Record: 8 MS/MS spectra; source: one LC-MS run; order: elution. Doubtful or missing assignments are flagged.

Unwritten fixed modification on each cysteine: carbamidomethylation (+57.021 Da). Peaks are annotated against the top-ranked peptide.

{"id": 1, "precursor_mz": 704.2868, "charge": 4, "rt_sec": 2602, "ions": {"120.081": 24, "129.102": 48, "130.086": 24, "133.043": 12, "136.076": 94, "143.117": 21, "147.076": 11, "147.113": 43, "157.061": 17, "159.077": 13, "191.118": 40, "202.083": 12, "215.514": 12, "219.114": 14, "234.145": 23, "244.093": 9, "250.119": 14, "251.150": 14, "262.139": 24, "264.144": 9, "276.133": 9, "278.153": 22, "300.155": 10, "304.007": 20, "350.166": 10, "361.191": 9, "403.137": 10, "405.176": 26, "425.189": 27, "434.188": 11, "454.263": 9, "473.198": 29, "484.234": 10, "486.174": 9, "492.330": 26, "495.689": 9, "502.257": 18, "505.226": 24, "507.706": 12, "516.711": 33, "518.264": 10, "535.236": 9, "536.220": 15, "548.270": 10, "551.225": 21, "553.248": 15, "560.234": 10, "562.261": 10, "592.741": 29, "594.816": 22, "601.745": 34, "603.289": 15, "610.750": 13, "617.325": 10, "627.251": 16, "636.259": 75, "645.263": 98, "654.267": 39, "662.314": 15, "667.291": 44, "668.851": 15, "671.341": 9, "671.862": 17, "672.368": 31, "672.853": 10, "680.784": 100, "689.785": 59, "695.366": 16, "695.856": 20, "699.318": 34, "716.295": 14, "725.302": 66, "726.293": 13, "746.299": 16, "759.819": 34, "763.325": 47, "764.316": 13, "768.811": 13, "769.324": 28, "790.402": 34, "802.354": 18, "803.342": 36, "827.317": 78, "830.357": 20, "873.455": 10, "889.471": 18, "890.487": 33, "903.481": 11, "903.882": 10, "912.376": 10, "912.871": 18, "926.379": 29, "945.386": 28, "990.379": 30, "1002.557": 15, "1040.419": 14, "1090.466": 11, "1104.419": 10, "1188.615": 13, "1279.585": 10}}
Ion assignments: imm F 120.081, y1-H2O 129.102, y1-NH3 130.086, imm C(cam) 133.043, imm Y 136.076, y1 147.113, int(SA) 159.077, int(SN) 202.083, y2 278.153, b5++ 350.166, y3-CH4SO 361.191, int(CNQ) 403.137, y3 425.189, b7++ 473.198, y7++ 495.689, b8-H2O++ 507.706, b8++ 516.711, y4-H2O 535.236, y4-NH3 536.220, b9-H2O++ 551.225, y4 553.248, b9++ 560.234, b4 562.261, b10-H2O++ 601.745, y5-CH4SO 603.289, b10++ 610.750, b11-H2O++ 645.263, b11++ 654.267, y5 667.291, b12-H2O++ 680.784, b12++ 689.785, b5 699.318, b13-H2O++ 716.295, b13++ 725.302, b14-H2O++ 759.819, y6-CH4SO 763.325, b14++ 768.811, b15-H2O++ 803.342, y6 827.317, b6 830.357, b17-H2O++ 903.882, b17++ 912.871, y17-H2O++ 926.379, b7 945.386, y7 990.379, y8-CH4SO 1040.419, y8 1104.419
Proposed peptide: FERQ(deam)HMDSSTSAASSSNYCNQM(ox)MK - fair or FERQ(deam)HMDSSTSAASSSNYCNQMM(ox)K - speculative
The peaks do not settle the modification site.

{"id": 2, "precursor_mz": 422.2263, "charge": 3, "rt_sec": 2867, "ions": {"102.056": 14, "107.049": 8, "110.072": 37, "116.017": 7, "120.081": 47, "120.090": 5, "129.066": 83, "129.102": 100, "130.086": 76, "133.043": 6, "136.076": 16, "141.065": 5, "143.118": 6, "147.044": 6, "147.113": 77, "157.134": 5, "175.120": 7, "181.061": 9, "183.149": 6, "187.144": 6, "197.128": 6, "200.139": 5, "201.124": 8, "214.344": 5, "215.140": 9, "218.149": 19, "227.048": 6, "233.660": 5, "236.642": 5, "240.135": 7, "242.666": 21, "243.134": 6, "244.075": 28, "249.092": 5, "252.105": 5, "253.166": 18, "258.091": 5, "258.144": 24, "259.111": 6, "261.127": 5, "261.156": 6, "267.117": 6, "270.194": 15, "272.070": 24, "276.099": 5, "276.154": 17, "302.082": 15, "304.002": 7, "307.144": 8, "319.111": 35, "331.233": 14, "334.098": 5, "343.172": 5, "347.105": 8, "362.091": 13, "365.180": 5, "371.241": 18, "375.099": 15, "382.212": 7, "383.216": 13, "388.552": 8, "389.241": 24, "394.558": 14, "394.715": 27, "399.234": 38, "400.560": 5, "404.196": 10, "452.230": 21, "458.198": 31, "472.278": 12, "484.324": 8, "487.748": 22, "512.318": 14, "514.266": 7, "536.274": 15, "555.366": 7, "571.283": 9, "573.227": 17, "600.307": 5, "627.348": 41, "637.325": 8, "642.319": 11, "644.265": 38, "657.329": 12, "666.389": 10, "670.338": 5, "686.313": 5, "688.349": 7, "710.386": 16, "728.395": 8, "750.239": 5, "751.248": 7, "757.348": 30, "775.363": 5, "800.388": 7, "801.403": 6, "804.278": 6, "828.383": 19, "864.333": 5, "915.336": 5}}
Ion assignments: imm E 102.056, y1-H2O 129.102, y1-NH3 130.086, y1 147.113, b2-NH3 253.166, y2-H2O 258.144, b2 270.194, y2 276.154, a3 371.241, b3-NH3 382.212, y3 389.241, b3 399.234, p-CH4SO+++ 400.560, y4-CH4SO 472.278, a4 484.324, b4 512.318, int(RELD) 514.266, y4 536.274, b5 627.348, y5 637.325, y6-CH4SO 688.349, b6-H2O 710.386, b6 728.395
Proposed peptide: LRELDTM(ox)LEK at M+1 - firm
Monoisotopic mass: 1262.6540 Da
Explained intensity: 37%
Bonds covered: 8 of 9

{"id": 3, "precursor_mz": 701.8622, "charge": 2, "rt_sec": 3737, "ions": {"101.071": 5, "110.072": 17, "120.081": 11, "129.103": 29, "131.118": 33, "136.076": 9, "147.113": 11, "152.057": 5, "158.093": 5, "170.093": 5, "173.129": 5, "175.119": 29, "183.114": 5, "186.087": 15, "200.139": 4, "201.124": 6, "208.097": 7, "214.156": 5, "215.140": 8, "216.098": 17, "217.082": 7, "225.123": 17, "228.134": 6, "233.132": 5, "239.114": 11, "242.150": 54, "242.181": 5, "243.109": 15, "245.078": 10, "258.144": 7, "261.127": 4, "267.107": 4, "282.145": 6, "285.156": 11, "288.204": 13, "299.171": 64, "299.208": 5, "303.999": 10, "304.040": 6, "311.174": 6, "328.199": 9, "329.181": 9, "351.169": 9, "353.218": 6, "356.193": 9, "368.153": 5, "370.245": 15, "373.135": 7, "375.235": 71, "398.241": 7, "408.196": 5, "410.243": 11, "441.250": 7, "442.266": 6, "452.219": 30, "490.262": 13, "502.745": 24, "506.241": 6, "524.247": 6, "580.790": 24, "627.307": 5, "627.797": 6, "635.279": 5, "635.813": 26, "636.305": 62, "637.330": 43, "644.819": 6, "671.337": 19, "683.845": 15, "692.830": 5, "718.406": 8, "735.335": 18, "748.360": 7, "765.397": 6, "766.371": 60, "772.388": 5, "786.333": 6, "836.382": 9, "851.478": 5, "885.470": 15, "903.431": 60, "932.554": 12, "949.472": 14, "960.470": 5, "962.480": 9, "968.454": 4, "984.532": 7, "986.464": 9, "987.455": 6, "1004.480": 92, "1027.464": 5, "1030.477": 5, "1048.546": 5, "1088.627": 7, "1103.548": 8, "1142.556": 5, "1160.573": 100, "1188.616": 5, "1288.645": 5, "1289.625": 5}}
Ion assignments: imm Q 101.071, imm H 110.072, imm F 120.081, y1-NH3 158.093, int(VT-CO) 173.129, y1 175.119, int(VT-H2O) 183.114, int(QG) 186.087, int(VT) 201.124, a2 214.156, b2-NH3 225.123, int(TH) 239.114, b2 242.150, int(GVT) 258.144, int(HE) 267.107, b3-NH3 282.145, int(QGV) 285.156, y2 288.204, b3 299.171, a4 370.245, y3 375.235, b4 398.241, y7++ 452.219, y4 490.262, y8++ 502.745, y10++ 580.790, y11-H2O++ 635.813, y11-NH3++ 636.305, y5 637.330, y11++ 644.819, b7-NH3 748.360, b7 765.397, y6 766.371, y7 903.431, y8-H2O 986.464, y8-NH3 987.455, y8 1004.480, y9 1103.548, y10-H2O 1142.556, y10 1160.573
Proposed peptide: IQGVTHEFDSIR at M+1 - firm
Monoisotopic mass: 1400.7048 Da
Explained intensity: 65%
Bonds covered: 11 of 11

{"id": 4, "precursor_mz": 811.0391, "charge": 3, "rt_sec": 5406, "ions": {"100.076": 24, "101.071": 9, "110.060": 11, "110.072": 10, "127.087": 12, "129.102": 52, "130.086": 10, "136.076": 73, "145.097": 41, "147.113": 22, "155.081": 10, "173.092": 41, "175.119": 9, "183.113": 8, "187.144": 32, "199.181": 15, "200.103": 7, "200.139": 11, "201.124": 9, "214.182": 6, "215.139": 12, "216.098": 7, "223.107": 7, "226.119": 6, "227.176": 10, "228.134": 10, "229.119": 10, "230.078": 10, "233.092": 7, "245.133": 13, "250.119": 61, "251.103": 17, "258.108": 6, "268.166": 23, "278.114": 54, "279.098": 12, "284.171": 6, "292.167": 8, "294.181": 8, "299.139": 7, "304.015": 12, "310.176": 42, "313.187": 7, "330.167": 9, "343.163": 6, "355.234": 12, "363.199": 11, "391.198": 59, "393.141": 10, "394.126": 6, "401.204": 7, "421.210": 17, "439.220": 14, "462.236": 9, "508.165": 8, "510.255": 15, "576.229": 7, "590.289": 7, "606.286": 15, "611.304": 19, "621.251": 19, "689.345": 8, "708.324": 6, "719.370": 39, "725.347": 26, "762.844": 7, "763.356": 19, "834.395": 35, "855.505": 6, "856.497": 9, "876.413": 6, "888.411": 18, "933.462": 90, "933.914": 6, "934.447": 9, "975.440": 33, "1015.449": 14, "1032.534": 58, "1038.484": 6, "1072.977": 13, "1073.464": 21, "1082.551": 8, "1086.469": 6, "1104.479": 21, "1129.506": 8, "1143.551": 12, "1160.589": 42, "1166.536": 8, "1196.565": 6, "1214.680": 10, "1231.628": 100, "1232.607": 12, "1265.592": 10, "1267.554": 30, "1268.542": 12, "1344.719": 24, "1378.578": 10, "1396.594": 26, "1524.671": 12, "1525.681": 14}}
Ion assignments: y1-H2O 129.102, y1-NH3 130.086, imm Y 136.076, a2 145.097, y1 147.113, b2-H2O 155.081, b2 173.092, b3-H2O 268.166, y2-H2O 292.167, y2 310.176, int(TLD) 330.167, int(DNL) 343.163, int(YDN) 393.141, int(DYD) 394.126, b4 401.204, y3-H2O 421.210, y3 439.220, int(DYDN) 508.165, y4 510.255, y5 611.304, y6-NH3 708.324, y6 725.347, y12++ 762.844, y14++ 876.413, y7 888.411, y15++ 933.914, y8 975.440, y16++ 1015.449, y17++ 1072.977, y9-H2O 1086.469, y9 1104.479, y18++ 1129.506, y10 1267.554, y11-H2O 1378.578, y11 1396.594, y12 1524.671, b13-NH3 1525.681
Proposed peptide: ATLDYDNLKEYESYNTAEYK at M+1 - firm
Monoisotopic mass: 2429.0911 Da
Explained intensity: 38%
Bonds covered: 17 of 19

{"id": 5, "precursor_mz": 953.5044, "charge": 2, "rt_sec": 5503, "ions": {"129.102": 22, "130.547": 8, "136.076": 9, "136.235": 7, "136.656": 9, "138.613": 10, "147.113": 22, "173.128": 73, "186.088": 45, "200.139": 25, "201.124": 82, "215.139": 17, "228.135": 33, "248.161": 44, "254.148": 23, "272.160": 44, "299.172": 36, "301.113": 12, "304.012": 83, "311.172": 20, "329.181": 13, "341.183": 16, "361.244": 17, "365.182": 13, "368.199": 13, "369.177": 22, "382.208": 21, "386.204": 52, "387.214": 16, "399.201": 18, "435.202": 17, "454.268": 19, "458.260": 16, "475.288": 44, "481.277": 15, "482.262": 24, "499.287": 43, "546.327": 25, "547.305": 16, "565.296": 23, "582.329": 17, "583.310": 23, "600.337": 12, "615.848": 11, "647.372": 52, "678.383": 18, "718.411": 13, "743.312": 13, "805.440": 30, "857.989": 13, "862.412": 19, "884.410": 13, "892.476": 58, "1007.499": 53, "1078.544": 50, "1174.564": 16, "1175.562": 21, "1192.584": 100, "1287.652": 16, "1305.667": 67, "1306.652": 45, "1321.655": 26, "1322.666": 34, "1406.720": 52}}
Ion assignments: y1-H2O 129.102, y1 147.113, a2 173.128, int(AN) 186.088, int(NL-CO) 200.139, b2 201.124, int(LT) 215.139, int(NL) 228.135, y2 248.161, b3-H2O 254.148, b3 272.160, int(LAN) 299.172, int(NAD) 301.113, int(NLT-H2O) 311.172, int(NLT) 329.181, y3 361.244, b4-NH3 369.177, b4 386.204, y4-NH3 458.260, y4 475.288, b5-H2O 481.277, b5-NH3 482.262, b5 499.287, y5 546.327, b6-H2O 582.329, b6-NH3 583.310, b6 600.337, y6 647.372, y7 718.411, y8 805.440, y9 892.476, y10 1007.499, y11 1078.544, y12-H2O 1174.564, y12-NH3 1175.562, y12 1192.584, y13-H2O 1287.652, y13 1305.667, y14 1406.720
Proposed peptide: SLANLTLNADSSATANITK at M+1 - firm
Monoisotopic mass: 1903.9851 Da
Explained intensity: 73%
Bonds covered: 17 of 18

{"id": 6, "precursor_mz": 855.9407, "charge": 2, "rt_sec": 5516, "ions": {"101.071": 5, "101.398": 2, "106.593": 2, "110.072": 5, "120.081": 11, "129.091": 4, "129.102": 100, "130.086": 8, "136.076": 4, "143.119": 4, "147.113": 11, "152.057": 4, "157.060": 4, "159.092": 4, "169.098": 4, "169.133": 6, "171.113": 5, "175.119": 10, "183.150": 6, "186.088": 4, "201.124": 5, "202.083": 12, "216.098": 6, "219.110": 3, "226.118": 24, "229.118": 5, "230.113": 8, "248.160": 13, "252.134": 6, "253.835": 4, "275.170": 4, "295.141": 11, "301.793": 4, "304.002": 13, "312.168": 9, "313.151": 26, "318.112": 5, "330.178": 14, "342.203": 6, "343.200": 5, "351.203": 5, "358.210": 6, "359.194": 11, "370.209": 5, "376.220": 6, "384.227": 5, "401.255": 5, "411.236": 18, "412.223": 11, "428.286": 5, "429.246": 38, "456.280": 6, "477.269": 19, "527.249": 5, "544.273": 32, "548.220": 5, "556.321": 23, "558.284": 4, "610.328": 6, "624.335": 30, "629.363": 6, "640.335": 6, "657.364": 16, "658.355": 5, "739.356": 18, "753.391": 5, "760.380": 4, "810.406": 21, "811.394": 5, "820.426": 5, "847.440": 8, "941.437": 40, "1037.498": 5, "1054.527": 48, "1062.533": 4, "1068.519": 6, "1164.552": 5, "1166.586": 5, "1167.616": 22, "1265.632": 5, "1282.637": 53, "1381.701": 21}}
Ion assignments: imm Q 101.071, imm F 120.081, y1-H2O 129.102, y1-NH3 130.086, y1 147.113, int(DI-CO) 201.124, b2 202.083, int(DI) 229.118, int(TQ) 230.113, y2 248.160, b3-H2O 312.168, b3-NH3 313.151, int(MAN(deam)) 318.112, b3 330.178, int(DII) 342.203, int(KVD) 343.200, y3-H2O 358.210, y3-NH3 359.194, y3 376.220, a4 401.255, b4-H2O 411.236, b4-NH3 412.223, b4 429.246, int(KVDI) 456.280, y4 477.269, b5-NH3 527.249, b5 544.273, y5 624.335, a6 629.363, b6-NH3 640.335, b6 657.364, y6 739.356, y7 810.406, y8 941.437, y9-NH3 1037.498, y9 1054.527, y10 1167.616, y11 1282.637, y12 1381.701
Proposed peptide: SNKVDIIMAN(deam)FTQTK - firm
Monoisotopic mass: 1709.8658 Da
Explained intensity: 73%
Bonds covered: 13 of 14

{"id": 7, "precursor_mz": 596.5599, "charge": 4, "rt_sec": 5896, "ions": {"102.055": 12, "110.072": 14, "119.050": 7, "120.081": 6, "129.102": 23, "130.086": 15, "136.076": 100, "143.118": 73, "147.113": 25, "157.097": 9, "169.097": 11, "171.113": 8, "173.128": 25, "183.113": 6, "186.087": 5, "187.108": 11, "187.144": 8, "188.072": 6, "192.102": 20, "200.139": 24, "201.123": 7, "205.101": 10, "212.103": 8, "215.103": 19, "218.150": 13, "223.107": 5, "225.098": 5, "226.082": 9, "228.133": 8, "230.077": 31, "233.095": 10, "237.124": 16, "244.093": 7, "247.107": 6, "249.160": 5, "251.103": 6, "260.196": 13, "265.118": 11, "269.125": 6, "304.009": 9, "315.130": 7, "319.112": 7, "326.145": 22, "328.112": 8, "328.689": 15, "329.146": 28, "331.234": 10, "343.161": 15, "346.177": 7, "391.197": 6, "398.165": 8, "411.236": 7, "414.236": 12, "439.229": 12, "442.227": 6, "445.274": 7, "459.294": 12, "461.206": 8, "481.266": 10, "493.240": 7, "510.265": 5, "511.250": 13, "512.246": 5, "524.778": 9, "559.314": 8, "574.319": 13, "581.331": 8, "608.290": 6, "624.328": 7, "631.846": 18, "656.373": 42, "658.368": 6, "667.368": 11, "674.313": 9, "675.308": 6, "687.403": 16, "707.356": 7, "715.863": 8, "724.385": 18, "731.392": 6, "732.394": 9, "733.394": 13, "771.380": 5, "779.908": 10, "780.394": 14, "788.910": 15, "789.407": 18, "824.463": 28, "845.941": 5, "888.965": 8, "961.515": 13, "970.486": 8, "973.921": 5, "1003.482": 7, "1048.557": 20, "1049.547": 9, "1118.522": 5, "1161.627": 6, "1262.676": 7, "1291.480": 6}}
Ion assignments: imm E 102.055, imm H 110.072, y1-H2O 129.102, y1-NH3 130.086, imm Y 136.076, y1 147.113, int(SI-CO) 173.128, int(SI-H2O) 183.113, int(NA) 186.087, a2 187.108, int(NL-CO) 200.139, int(SI) 201.123, b2 215.103, int(YS-CO) 223.107, int(SH) 225.098, int(EN-H2O) 226.082, int(NL) 228.133, int(DN) 230.077, int(EN) 244.093, int(YS) 251.103, y2 260.196, int(ENA) 315.130, b3 329.146, y3 331.234, int(DNL) 343.161, int(NLY) 391.197, a4 414.236, int(TLSH) 439.229, b4 442.227, y4 459.294, y8++ 481.266, y9++ 524.778, y5 574.319, y10++ 581.331, y11++ 631.846, y12-H2O++ 658.368, y12++ 667.368, b6-H2O 674.313, b6-NH3 675.308, y6 687.403, y13-NH3++ 715.863, y13++ 724.385, y14-H2O++ 779.908, y14-NH3++ 780.394, y14++ 788.910, y14++ iso1 789.407, y7 824.463, y16++ 888.965, y8 961.515, y17++ 970.486, y9 1048.557, y10 1161.627, y11 1262.676
Proposed peptide: VDNLYSIENATLSHHLDQALK at M+2 - firm
Monoisotopic mass: 2380.2023 Da
Explained intensity: 60%
Bonds covered: 18 of 20

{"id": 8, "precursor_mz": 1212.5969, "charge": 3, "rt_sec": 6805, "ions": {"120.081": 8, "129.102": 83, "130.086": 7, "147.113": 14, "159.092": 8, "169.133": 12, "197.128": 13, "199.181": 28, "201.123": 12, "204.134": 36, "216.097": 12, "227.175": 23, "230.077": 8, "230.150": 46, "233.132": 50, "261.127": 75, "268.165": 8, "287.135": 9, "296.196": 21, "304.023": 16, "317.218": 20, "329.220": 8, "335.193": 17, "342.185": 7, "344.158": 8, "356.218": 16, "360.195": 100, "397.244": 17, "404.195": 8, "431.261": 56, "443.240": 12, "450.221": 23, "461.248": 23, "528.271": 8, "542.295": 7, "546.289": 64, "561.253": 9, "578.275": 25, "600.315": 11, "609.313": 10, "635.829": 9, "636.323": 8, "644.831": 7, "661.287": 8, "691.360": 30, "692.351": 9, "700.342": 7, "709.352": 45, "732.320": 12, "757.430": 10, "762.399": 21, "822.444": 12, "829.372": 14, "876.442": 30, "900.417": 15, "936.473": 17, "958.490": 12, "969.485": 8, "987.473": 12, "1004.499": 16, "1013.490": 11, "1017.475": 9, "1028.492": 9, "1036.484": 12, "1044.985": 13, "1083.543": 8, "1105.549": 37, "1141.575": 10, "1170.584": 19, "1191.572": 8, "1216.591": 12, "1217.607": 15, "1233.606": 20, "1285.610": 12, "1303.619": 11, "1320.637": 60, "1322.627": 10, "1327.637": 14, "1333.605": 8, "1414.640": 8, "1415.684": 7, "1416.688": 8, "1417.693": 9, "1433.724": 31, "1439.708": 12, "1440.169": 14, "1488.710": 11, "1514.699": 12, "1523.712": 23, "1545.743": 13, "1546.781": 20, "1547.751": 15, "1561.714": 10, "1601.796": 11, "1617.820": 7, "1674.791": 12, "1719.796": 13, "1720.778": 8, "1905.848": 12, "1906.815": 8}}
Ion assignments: y1-H2O 129.102, y1-NH3 130.086, y1 147.113, y3-H2O++ 159.092, a2 199.181, b2 227.175, y2-H2O 230.150, int(SQA) 287.135, y3 335.193, int(QSQ) 344.158, b3 356.218, y4 450.221, b4 542.295, y5-NH3 561.253, y5 578.275, b9++ 609.313, y6 691.360, y7 762.399, y8 876.442, y9-NH3 987.473, y9 1004.499, b17-NH3++ 1036.484, b17++ 1044.985, y10 1105.549, y11-NH3 1216.591, b9 1217.607, y11 1233.606, y12-NH3 1303.619, y12 1320.637, y13-NH3 1416.688, y25-NH3++ 1417.693, y13 1433.724, b12 1545.743, b13 1674.791
Proposed peptide: LLEWQNNYRDNVEQSQALLSQTQNALQDSTK at M+1 - firm
Monoisotopic mass: 3633.7659 Da
Explained intensity: 39%
Bonds covered: 19 of 30

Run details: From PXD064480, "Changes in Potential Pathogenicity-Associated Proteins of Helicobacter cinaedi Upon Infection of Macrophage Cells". The sample originates from Helicobacter cinaedi CCUG 18818 = ATCC BAA-847. Recorded for this sample: strain: ATCC BAA-847. enzyme=trypsin. Measured on Q Exactive HF.